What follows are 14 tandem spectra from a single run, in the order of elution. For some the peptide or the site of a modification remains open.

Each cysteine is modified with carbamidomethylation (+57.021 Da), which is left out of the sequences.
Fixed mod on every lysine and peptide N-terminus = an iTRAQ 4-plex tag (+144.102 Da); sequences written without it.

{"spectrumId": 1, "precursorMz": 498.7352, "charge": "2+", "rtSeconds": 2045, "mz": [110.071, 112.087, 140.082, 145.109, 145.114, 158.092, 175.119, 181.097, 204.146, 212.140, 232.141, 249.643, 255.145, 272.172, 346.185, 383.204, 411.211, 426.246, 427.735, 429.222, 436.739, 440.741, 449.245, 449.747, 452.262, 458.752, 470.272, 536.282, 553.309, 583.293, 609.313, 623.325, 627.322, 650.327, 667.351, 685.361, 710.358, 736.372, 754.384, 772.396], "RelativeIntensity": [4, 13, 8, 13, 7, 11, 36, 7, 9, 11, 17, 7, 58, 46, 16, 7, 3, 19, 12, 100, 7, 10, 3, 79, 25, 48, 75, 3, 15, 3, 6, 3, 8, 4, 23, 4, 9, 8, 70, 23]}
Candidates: {"SNT[+79.9663]PTPR": "almost certain, 98%"}
Modified residues: phosphorylation on T3
Precursor error: -0.1 ppm
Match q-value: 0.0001
Observed mass: 995.456 Da
Ions assigned:
- 429.22: b3-H3PO4
- 449.75: precursor-H3PO4^2
- 470.27: y4
- 255.15: y2-NH3
- 272.17: y2
- 175.12: y1
- 452.26: y4-H2O
- 667.35: y6-H3PO4
- 232.14: b1
- 346.19: b2
- 553.31: y5-H3PO4
- 145.11: cleaved tag
- 112.09: imm. R-NH3
- 158.09: y1-NH3
- 204.15: a1
- 627.32: b5-H3PO4

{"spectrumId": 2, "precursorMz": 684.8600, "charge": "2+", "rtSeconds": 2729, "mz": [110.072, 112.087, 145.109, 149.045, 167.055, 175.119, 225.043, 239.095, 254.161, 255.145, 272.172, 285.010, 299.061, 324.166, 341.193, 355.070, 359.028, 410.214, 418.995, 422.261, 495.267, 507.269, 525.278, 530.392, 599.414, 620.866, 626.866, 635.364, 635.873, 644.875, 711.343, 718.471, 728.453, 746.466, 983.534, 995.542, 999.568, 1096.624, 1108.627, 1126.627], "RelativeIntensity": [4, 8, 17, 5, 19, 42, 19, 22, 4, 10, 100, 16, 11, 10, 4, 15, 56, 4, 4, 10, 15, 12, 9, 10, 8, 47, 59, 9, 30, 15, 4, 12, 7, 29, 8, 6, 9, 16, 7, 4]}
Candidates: {"IKSEPSS[+79.9663]PR": "highly likely, 95%"}
Modified residues: phosphorylation on S7
Precursor error: +0.1 ppm
Observed mass: 1367.705 Da
Ions assigned:
- 272.17: y2
- 175.12: y1
- 635.87: precursor-H3PO4^2
- 746.47: b4
- 145.11: cleaved tag
- 1096.62: b8-H3PO4
- 718.47: a4
- 422.26: b5^2
- 255.15: y2-NH3
- 530.39: b2
- 999.57: b7-H3PO4
- 525.28: y5-H3PO4
- 599.41: b3-H2O
- 112.09: imm. R-NH3
- 728.45: b4-H2O
- 254.16: y2-H2O
- 341.19: y3-H3PO4

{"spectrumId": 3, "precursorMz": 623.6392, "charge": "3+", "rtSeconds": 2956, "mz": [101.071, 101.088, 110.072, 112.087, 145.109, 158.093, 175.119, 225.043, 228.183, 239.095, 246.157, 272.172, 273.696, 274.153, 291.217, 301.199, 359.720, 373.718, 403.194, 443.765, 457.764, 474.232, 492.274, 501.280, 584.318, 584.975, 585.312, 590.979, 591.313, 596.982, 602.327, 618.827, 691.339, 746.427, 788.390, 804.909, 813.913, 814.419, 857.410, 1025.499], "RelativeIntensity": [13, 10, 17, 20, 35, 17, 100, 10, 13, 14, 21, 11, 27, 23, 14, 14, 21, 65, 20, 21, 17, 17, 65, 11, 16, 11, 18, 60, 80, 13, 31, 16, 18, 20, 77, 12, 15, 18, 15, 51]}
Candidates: {"EEAKPAS[+79.9663]PSSVQDR": "almost certain, 99%"}
Modified residues: phosphorylation on S7
Precursor error: +2.0 ppm
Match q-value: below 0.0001
Observed mass: 1867.896 Da
Ions assigned:
- 175.12: y1
- 591.31: precursor-H3PO4^3 M+1
- 788.39: y7
- 492.27: b7-H3PO4^2
- 373.72: b4^2
- 590.98: precursor-H3PO4^3
- 1025.50: y10-H3PO4
- 145.11: cleaved tag
- 274.15: b1
- 246.16: a1
- 112.09: imm. R-NH3
- 403.19: b2
- 746.43: b4
- 691.34: y6
- 457.76: b6^2
- 158.09: y1-NH3
- 474.23: b3
- 584.32: b9-H3PO4^2
- 857.41: y8-H3PO4
- 101.07: imm. Q

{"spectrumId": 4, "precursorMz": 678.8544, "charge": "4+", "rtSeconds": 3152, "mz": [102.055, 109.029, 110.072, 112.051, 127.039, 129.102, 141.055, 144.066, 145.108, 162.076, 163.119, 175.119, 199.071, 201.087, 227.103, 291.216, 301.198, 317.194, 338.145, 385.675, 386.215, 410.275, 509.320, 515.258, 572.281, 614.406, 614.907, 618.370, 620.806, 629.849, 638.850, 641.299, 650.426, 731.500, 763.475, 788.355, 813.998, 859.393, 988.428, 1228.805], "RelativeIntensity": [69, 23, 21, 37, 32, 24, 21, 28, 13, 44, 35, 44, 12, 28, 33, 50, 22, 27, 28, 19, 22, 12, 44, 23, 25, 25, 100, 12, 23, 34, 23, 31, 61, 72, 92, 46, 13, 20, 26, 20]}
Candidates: {"TAS[+79.9663]EGSEAETPEAPKQPAKK": "highly likely, 95%"}
Modified residues: phosphorylation on S3
Precursor error: +0.7 ppm
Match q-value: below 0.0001
Observed mass: 2711.388 Da
Ions assigned:
- 614.91: y7^2
- 763.48: y10^2
- 731.50: y4
- 102.06: imm. E
- 650.43: y8^2
- 291.22: y1
- 788.36: b7-H3PO4
- 509.32: y10^3
- 227.10: int PE
- 201.09: int EA
- 317.19: b2
- 988.43: b9-H3PO4
- 572.28: b5-H3PO4
- 515.26: b4-H3PO4
- 386.22: b3-H3PO4
- 859.39: b8-H3PO4
- 1228.81: y7
- 145.11: cleaved tag
- 814.00: y11^2
- 410.28: y7^3

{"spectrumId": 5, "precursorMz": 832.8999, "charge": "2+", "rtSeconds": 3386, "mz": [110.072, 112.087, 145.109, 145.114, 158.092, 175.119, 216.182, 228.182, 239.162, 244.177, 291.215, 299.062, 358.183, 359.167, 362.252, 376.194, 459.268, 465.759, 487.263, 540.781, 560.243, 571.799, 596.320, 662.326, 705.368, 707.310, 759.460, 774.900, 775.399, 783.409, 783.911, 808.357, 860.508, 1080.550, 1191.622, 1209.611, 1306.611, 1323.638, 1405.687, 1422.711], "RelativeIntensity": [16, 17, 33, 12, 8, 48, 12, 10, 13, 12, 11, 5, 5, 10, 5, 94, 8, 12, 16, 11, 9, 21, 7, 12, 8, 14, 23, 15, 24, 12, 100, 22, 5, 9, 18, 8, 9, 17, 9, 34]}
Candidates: {"VNEKTFS[+79.9663]DSNR": "almost certain, 99%"}
Modified residues: phosphorylation on S7
Precursor error: +2.5 ppm
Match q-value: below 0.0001
Observed mass: 1663.785 Da
Ions assigned:
- 783.91: precursor-H3PO4^2
- 376.19: y3
- 175.12: y1
- 145.11: cleaved tag
- 759.46: b4
- 808.36: y7-H3PO4
- 1191.62: b8-H3PO4
- 1323.64: y10-H3PO4
- 112.09: imm. R-NH3
- 487.26: b3
- 707.31: y6-H3PO4
- 662.33: y10-H3PO4^2
- 216.18: a1
- 244.18: b1
- 540.78: y8-H3PO4^2
- 359.17: y3-NH3
- 1080.55: y8-H3PO4
- 560.24: y5-H3PO4
- 459.27: a3
- 158.09: y1-NH3
- 596.32: b8-H3PO4^2
- 358.18: y3-H2O
- 860.51: b5

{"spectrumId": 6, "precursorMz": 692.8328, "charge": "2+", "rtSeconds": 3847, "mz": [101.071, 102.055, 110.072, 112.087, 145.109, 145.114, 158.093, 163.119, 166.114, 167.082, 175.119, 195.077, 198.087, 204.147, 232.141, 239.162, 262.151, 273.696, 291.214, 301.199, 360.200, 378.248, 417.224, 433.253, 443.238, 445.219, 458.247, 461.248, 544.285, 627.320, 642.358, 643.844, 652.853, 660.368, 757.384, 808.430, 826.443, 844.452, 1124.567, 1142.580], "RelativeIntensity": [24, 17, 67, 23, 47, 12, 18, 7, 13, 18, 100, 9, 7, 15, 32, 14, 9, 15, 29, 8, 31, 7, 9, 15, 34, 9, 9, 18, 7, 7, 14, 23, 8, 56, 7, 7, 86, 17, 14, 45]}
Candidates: {"SQTPS[+79.9663]PSTLSR": "highly likely, 95%"}
Modified residues: phosphorylation on S5
Precursor error: -0.5 ppm
Observed mass: 1383.651 Da
Ions assigned:
- 175.12: y1
- 826.44: y8-H3PO4
- 660.37: y6
- 145.11: cleaved tag
- 443.24: b3-H2O
- 232.14: b1
- 360.20: b2
- 101.07: imm. Q
- 112.09: imm. R-NH3
- 643.84: precursor-H3PO4^2
- 158.09: y1-NH3
- 461.25: b3
- 204.15: a1
- 433.25: a3
- 642.36: y6-H2O
- 262.15: y2
- 627.32: b5-H3PO4

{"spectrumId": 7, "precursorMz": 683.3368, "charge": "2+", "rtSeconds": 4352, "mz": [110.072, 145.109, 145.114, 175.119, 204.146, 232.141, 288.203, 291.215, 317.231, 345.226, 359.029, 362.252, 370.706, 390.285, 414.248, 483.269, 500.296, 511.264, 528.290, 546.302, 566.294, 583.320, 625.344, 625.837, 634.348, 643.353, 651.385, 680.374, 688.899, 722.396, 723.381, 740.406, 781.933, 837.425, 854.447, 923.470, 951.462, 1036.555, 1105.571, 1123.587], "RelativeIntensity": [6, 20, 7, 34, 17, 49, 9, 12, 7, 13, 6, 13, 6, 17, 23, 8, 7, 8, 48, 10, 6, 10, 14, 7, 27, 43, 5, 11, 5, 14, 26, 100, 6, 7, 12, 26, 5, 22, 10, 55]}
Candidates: {"SIS[+79.9663]NPPGSNLR": "almost certain, 99%"}
Modified residues: phosphorylation on S3
Precursor error: +1.4 ppm
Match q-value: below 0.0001
Observed mass: 1364.659 Da
Ions assigned:
- 740.41: y7
- 232.14: b1
- 528.29: b4-H3PO4
- 643.35: y6
- 175.12: y1
- 634.35: precursor-H3PO4^2
- 923.47: y9-H3PO4
- 723.38: y7-NH3
- 414.25: b3-H3PO4
- 1036.56: y10-H3PO4
- 145.11: cleaved tag
- 204.15: a1
- 625.34: b5-H3PO4
- 722.40: b6-H3PO4
- 345.23: b2
- 854.45: y8
- 546.30: y5
- 288.20: y2
- 317.23: a2
- 837.43: y8-NH3
- 370.71: y7^2
- 566.29: int PPGSNL

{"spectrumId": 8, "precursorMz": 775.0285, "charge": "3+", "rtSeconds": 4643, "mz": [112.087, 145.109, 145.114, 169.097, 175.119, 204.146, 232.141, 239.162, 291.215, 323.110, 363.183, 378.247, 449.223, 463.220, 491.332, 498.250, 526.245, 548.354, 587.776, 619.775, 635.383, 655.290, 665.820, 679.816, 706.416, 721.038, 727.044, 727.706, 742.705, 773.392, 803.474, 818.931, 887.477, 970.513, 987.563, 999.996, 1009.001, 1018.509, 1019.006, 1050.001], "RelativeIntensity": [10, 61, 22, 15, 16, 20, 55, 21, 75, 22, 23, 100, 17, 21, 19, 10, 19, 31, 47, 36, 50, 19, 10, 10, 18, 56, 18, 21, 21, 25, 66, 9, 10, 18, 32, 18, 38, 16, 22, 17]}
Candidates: {"SMYENRPM[+15.9949]S[+79.9663]PSPASGLSK": "almost certain, 99%"}
Modified residues: oxidation on M8 and phosphorylation on S9
Precursor error: +0.3 ppm
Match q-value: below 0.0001
Observed mass: 2322.064 Da
Ions assigned:
- 378.25: y2
- 291.22: y1
- 803.47: y7
- 145.11: cleaved tag
- 232.14: b1
- 635.38: y5
- 619.78: b9-H3PO4^2
- 987.56: y9
- 548.35: y4
- 363.18: b2
- 463.22: b6^2
- 204.15: a1
- 526.25: b3
- 491.33: y3
- 655.29: b4
- 706.42: y6
- 169.10: int PA
- 498.25: a3
- 112.09: imm. R-NH3

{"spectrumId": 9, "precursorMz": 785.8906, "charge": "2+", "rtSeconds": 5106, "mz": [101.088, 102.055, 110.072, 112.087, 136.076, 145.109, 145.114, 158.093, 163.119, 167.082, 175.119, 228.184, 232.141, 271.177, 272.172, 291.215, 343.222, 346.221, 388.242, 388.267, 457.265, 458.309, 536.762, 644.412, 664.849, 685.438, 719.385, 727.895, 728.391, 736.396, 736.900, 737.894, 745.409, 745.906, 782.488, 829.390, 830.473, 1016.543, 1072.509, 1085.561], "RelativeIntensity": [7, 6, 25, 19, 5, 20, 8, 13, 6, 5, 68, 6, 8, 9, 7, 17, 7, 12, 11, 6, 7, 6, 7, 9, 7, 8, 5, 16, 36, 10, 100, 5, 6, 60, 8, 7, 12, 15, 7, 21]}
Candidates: {"SRS[+79.9663]GEGEVSGLLR": "almost certain, 99%"}
Modified residues: phosphorylation on S3
Precursor error: +2.1 ppm
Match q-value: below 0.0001
Observed mass: 1569.767 Da
Ions assigned:
- 736.90: precursor-H3PO4^2
- 175.12: y1
- 1085.56: y11-H3PO4
- 145.11: cleaved tag
- 112.09: imm. R-NH3
- 1016.54: y10
- 158.09: y1-NH3
- 830.47: y8
- 388.24: b2
- 644.41: y6
- 271.18: y2-NH3
- 232.14: b1
- 829.39: b7-H3PO4
- 536.76: b10-H3PO4^2
- 1072.51: b10-H3PO4
- 457.27: b3-H3PO4
- 102.06: imm. E
- 458.31: y4

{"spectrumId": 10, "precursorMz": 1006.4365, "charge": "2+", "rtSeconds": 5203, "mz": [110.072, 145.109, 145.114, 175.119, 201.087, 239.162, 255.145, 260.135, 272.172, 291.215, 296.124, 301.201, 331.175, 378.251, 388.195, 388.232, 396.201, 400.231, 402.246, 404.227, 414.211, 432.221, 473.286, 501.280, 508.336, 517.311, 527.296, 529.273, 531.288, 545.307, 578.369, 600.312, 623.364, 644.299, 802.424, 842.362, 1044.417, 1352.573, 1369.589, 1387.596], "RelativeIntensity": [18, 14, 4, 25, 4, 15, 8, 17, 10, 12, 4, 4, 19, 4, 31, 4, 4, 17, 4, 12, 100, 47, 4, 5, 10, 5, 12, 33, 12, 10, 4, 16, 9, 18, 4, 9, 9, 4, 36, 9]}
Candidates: {"DATIPVESDT[+79.9663]DDEGAPR": "more likely than not, 80%", "DATIPVES[+79.9663]DTDDEGAPR": "less likely, 20%"}
The site of the modification is ambiguous.
Observed mass: 2010.858 Da
Ions assigned under the best match:
- 414.21: b3-H2O
- 432.22: b3
- 1369.59: y13-H3PO4
- 529.27: y5
- 175.12: y1
- 331.18: b2
- 644.30: y6
- 260.14: b1
- 400.23: y4
- 145.11: cleaved tag
- 527.30: b4-H2O
- 404.23: a3
- 272.17: y2
- 545.31: b4
- 842.36: y8-H3PO4
- 1044.42: y10-H3PO4
- 255.15: y2-NH3
- 517.31: a4

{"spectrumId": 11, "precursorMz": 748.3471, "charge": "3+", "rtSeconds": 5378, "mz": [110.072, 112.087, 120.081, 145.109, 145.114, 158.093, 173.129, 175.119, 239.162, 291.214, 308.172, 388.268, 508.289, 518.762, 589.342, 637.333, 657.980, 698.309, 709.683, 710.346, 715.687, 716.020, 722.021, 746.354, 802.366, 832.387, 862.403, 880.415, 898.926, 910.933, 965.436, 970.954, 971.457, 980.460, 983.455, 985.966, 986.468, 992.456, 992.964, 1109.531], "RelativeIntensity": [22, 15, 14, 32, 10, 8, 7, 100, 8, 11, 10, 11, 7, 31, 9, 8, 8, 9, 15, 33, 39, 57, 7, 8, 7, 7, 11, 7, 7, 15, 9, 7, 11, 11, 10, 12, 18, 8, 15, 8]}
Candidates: {"YSLEGGRSDS[+79.9663]LRSFSSDR": "more likely than not, 75%", "something unlisted": "less likely, 25%"}
Observed mass: 2242.019 Da
Ions assigned:
- 175.12: y1
- 716.02: precursor-H3PO4^3 M+1
- 715.69: precursor-H3PO4^3
- 145.11: cleaved tag
- 518.76: y9-H3PO4^2
- 986.47: b17-H3PO4^2 M+1
- 112.09: imm. R-NH3
- 120.08: imm. F
- 985.97: b17-H3PO4^2
- 308.17: b1
- 698.31: y6
- 158.09: y1-NH3
- 1109.53: b9
- 637.33: b4
- 508.29: b3

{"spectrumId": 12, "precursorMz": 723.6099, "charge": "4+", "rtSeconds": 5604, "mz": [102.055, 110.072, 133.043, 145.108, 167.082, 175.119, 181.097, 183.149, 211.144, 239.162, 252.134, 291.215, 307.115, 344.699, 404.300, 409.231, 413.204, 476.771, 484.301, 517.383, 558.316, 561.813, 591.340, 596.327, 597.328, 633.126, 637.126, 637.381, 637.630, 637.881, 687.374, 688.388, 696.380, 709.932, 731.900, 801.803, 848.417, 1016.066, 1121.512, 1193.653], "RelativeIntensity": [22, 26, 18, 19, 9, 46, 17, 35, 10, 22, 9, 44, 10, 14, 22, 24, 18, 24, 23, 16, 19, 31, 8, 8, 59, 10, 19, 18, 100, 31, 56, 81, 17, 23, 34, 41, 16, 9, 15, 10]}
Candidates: {"KRDFASEAPTAPLSDACPLS[+79.9663]PHR": "highly likely, 90%"}
Modified residues: phosphorylation on S20
Precursor error: +2.2 ppm
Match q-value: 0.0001
Observed mass: 2890.410 Da
Ions assigned:
- 688.39: y6-H3PO4
- 597.33: b8^2
- 687.37: b10-H2O^2
- 175.12: y1
- 183.15: int PL-CO
- 731.90: b11^2
- 561.81: b7^2
- 110.07: imm. H
- 409.23: y3
- 102.06: imm. E
- 145.11: cleaved tag
- 558.32: b13^3
- 413.20: int PLSD
- 133.04: imm. C(cam)
- 696.38: b10^2
- 848.42: y7-H3PO4
- 1121.51: y10-H3PO4
- 344.70: y6-H3PO4^2
- 1193.65: b8
- 211.14: int PL
- 591.34: y5-H3PO4

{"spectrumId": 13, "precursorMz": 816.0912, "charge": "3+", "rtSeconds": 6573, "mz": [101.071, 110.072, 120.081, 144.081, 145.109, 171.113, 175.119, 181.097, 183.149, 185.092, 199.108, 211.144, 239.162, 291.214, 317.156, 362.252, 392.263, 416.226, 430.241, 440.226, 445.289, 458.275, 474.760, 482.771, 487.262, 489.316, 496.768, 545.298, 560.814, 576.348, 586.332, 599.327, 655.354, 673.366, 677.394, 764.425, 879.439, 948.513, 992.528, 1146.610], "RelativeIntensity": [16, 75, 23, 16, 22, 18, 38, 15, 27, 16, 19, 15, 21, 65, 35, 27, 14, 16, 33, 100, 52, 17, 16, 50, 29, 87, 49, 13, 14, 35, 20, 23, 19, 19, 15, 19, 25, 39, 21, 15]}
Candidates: {"ALEQSHS[+79.9663]LPLPTPSSTSPTK": "highly likely, 85%", "ALEQS[+79.9663]HSLPLPTPSSTSPTK": "less likely, 10%"}
The site of the modification is ambiguous.
Modified residues: phosphorylation on S7
Precursor error: +5.0 ppm
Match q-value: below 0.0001
Observed mass: 2445.252 Da
Ions assigned under the best match:
- 440.23: b7-H3PO4^2
- 489.32: y3
- 110.07: imm. H
- 291.21: y1
- 496.77: b8-H3PO4^2
- 948.51: y8
- 576.35: y4
- 183.15: int LP-CO
- 879.44: b7-H3PO4
- 145.11: cleaved tag
- 992.53: b8-H3PO4
- 586.33: b4
- 655.35: b5-H2O
- 199.11: int PT
- 673.37: b5
- 764.43: y6
- 171.11: int PT-CO
- 458.28: b3
- 185.09: int PS
- 101.07: imm. Q
- 474.76: y8^2
- 181.10: int PT-H2O
- 1146.61: y10
- 211.14: int LP
- 677.39: y5
- 392.26: y2
- 545.30: b9-H3PO4^2

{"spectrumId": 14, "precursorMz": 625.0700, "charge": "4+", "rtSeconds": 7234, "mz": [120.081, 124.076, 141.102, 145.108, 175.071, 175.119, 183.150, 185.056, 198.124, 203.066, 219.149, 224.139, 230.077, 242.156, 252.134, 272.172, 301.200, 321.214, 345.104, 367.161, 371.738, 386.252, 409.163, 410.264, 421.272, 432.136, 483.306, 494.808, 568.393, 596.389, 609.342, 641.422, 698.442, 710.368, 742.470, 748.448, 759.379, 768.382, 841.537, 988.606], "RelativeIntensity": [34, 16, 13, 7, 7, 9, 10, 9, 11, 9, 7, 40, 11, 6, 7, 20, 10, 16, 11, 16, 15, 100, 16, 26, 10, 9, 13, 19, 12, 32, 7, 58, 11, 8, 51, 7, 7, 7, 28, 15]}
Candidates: {"LQPLTS[+79.9663]VDSDNDFVTPKPR": "more likely than not, 70%", "LQPLT[+79.9663]SVDSDNDFVTPKPR": "less likely, 25%"}
The site of the modification is ambiguous.
Observed mass: 2496.251 Da
Ions assigned under the best match:
- 386.25: b2
- 641.42: y4
- 742.47: y5
- 120.08: imm. F
- 596.39: b4
- 841.54: y6
- 272.17: y2
- 494.81: y7^2
- 321.21: y4^2
- 371.74: y5^2
- 988.61: y7
- 483.31: b3
- 568.39: a4
- 230.08: int DN
- 345.10: int DND
- 421.27: y6^2
- 203.07: int DS
- 175.12: y1
- 185.06: int DS-H2O
- 432.14: int DSDN
- 710.37: y11^2
- 759.38: y12-NH3^2
- 609.34: y9^2
- 175.07: int DS-CO
- 145.11: cleaved tag

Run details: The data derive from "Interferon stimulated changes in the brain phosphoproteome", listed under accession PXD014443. The sample was obtained from Mus musculus. Urea/thiourea lysis, reduction/alkylation, trypsin digestion, 4-plex iTRAQ labelling, phosphopeptide enrichment into single, multi and non-phosphorylated pools, offline HILIC fractionation (10 fractions), DDA on Q Exactive Plus. Recorded for this sample: material: primary astrocytes; extract: singly phosphorylated peptides; fraction: 2. Proteins were subjected to digestion with trypsin.